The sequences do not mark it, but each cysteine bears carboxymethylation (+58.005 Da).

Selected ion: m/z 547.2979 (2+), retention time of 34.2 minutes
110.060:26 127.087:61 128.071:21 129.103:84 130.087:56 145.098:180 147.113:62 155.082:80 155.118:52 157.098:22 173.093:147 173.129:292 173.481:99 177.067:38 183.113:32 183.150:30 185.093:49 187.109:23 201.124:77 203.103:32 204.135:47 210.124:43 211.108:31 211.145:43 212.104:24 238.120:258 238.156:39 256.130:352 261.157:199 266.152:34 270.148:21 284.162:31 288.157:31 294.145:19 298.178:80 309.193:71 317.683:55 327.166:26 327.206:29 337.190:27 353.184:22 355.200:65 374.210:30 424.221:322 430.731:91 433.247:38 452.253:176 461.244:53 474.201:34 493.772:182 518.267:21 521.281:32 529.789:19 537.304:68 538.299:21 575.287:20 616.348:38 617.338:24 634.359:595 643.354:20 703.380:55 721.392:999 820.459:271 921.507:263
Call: ATTVSPLYGGK - firm, 99%
Mass error: -0.3 ppm
Backbone bonds with an ion: 9 of 10
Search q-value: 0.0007
Measured neutral mass: 1092.581 Da
Residues the ladder does not order: A1-T2
Peak assignments:
| m/z | ion |
|---|---|
| 721.39 | y7 |
| 634.36 | y6 |
| 256.13 | b3-18 |
| 424.22 | y4 |
| 173.13 | TV-28 internal |
| 820.46 | y8 |
| 921.51 | y9 |
| 261.16 | y3 |
| 145.10 | a2 |
| 452.25 | y9-18^2 |
| 173.09 | b2 |
| 129.10 | y1-18 |
| 155.08 | b2-18 |
| 298.18 | SPL internal |
| 201.12 | TV internal |
| 537.30 | y5 |
| 355.20 | b4-18 |
| 147.11 | y1 |
| 130.09 | y1-17 |
| 703.38 | y7-18 |
| 317.68 | y6^2 |
| 461.24 | SPLY internal |
| 185.09 | SP internal |
| 204.14 | y2 |
| 211.15 | PL internal |
| 266.15 | VSP-18 internal |
| 203.10 | TT internal |
| 183.11 | TV-18 internal |
| 284.16 | VSP internal |
| 288.16 | TVS internal |
| 183.15 | PL-28 internal |
| 374.21 | PLY internal |
| 617.34 | y6-17 |
| 187.11 | y2-17 |
| 157.10 | SP-28 internal |
| 270.15 | TVS-18 internal |
| 538.30 | p-18^2 |

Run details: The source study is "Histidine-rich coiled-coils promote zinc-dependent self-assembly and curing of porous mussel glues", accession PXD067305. Organism(s): Mytilus edulis. The peptides come from proteins digested with trypsin. Which instrument? Orbitrap Fusion.